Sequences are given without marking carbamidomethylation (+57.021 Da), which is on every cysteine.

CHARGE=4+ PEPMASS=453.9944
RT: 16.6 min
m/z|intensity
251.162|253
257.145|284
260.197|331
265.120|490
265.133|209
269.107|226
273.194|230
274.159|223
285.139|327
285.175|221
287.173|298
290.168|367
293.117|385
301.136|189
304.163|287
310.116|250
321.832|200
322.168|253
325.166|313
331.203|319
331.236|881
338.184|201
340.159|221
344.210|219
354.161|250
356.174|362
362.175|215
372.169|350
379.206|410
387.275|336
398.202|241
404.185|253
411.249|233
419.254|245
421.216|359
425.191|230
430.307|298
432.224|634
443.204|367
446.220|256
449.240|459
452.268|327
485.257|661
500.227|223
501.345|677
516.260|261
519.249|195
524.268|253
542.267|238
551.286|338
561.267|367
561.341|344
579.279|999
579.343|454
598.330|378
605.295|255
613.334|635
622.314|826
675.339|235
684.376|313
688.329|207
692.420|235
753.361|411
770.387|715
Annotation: y2 260.197, b3 287.173, y3 331.236, internal HSF-H2O 354.161, internal FHA 356.174, internal HSF 372.169, y4 430.307, b4-H2O 432.224, internal SFHA 443.204, y5 501.345, a5 551.286, b5-H2O 561.267, b5 579.279
Putative IDs: {"ASKYEPAGHSFHAVALK": "probable, 90%"}
Chemical formula: C83H125N23O23 | Precursor mass error: +9.2 ppm | Share of listed intensity explained: 28% | Cleavages seen: 6 of 16 | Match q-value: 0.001 | From protein: DnaJ homolog subfamily C member 2 (LOC123451915, M0Y5F8) | Residues: 33-49 | Species: Hordeum vulgare | Residues whose order the peaks leave open: A1-K3, Y4-E5, P6-H12, L16-K17

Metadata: Sample species: Hordeum vulgare. Conditions of this sample: strain: Morex. Protease: trypsin. Measurements were performed with maXis as the instrument.